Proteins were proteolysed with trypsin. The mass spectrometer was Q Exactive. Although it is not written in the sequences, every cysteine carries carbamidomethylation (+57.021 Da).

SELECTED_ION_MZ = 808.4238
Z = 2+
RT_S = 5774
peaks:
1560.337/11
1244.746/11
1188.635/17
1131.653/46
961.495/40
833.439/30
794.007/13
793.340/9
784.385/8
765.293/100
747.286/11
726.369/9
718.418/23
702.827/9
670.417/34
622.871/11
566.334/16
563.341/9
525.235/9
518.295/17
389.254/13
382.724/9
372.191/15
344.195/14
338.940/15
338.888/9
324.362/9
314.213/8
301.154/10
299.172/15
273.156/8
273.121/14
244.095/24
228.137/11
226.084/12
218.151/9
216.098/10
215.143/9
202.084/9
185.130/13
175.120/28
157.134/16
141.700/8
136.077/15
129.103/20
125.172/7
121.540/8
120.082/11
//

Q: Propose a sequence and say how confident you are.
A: ALNENLQDTVETIR 0.99

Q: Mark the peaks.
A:
mz,ion
157.13,a2
175.12,y1
185.13,b2
299.17,b3
389.25,y3
518.30,y4
525.24,b5-NH3
718.42,y6
833.44,y7
961.50,y8
1188.64,y10